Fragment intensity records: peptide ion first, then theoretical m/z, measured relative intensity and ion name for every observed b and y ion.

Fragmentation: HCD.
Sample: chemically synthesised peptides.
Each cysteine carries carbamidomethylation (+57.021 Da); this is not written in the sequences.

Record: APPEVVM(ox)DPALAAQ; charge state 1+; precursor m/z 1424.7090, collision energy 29
147.076 10 y1
169.097 100 b2
218.114 20 y2
266.150 20 b3
289.151 20 y3
395.193 110 b4
402.235 40 y4
494.261 340 b5
570.325 569 y6
593.329 360 b6
685.352 70 y7
740.365 320 b7
832.387 100 y8
855.392 999 b8
931.455 60 y9
952.444 90 b9
1023.482 240 b10
1030.524 20 y10
1136.566 480 b11
1207.603 460 b12
1256.619 100 y12
1278.640 310 b13
1353.672 130 y13

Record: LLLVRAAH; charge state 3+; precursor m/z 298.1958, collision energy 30
156.077 999 y1
227.114 90 y2
227.175 80 b2
277.164 100 y5^2
298.151 50 y3
333.706 490 y6^2
369.255 120 b7^2
390.248 100 y7^2
454.252 180 y4
553.320 659 y5
666.405 450 y6

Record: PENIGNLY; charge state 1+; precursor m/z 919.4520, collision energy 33
227.103 270 b2
295.165 20 y2
341.146 999 b3
409.208 30 y3
454.230 210 b4
466.230 40 y4
511.251 90 b5
579.314 20 y5
625.294 180 b6
693.357 70 y6
738.378 120 b7

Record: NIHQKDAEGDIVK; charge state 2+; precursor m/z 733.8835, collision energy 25
147.113 70 y1
246.181 140 y2
359.265 110 y3
365.193 360 b3
493.252 250 b4
554.755 100 b10^2
611.297 310 b11^2
620.320 999 y11^2
621.347 90 b5
660.831 130 b12^2
731.393 90 y7
846.420 240 y8
936.453 80 b8
974.515 250 y9
1102.574 340 y10
1108.502 100 b10
1221.586 90 b11

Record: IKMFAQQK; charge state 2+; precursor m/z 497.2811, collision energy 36
147.113 100 y1
242.186 150 b2
275.171 230 y2
373.227 120 b3
403.230 100 y3
440.739 210 y7^2
474.267 350 y4
621.336 529 y5
719.391 10 b6
752.376 999 y6
880.471 180 y7

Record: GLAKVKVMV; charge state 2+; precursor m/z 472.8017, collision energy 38
118.086 250 y1
171.113 999 b2
242.150 150 b3
249.127 559 y2
299.208 290 b6^2
348.195 50 y3
348.742 130 b7^2
352.230 130 y6^2
370.245 170 b4
387.749 80 y7^2
414.262 40 b8^2
444.291 20 y8^2
469.313 659 b5
476.290 330 y4
575.359 220 y5
597.408 150 b6
696.477 190 b7
703.453 130 y6
774.491 100 y7
827.517 20 b8

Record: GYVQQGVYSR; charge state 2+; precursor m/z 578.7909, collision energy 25
175.119 50 y1
221.092 719 b2
262.151 150 y2
320.160 370 b3
355.185 10 y6^2
419.214 270 y7^2
425.214 470 y3
448.219 110 b4
468.749 370 y8^2
524.283 100 y4
550.280 30 y9^2
576.278 110 b5
581.304 959 y5
633.299 30 b6
709.363 999 y6
732.367 50 b7
837.421 949 y7
895.431 20 b8
936.490 280 y8

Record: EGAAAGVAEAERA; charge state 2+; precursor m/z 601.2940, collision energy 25
187.071 110 b2
246.156 80 y2
258.108 350 b3
329.146 290 b4
373.196 20 y7^2
375.199 80 y3
400.183 290 b5
437.225 60 y9^2
446.236 200 y4
457.204 90 b6
472.743 50 y10^2
508.262 30 y11^2
556.273 160 b7
556.770 40 b12^2
575.278 270 y5
627.310 40 b8
646.315 899 y6
745.384 200 y7
756.352 20 b9
802.405 999 y8
873.442 450 y9
944.480 170 y10
1015.517 20 y11

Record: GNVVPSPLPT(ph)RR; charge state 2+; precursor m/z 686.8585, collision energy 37
172.072 799 b2
175.119 200 y1
271.140 999 b3
331.220 50 y2
370.208 80 b4
410.215 30 y6^2
819.424 30 y6
1003.508 200 y8

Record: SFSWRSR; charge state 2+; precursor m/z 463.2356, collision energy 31
175.119 558 y1
235.108 999 b2
262.151 353 y2
302.669 176 y4^2
322.140 176 b3
346.185 470 y5^2
418.252 88 y3
419.720 411 y6^2
604.331 118 y4
664.320 206 b5
691.363 529 y5
751.352 147 b6

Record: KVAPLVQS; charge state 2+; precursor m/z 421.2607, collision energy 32
106.050 290 y1
228.171 30 b2
234.108 160 y2
299.208 230 b3
333.177 20 y3
396.261 110 b4
509.345 999 b5
543.314 20 y5
608.413 410 b6
736.472 30 b7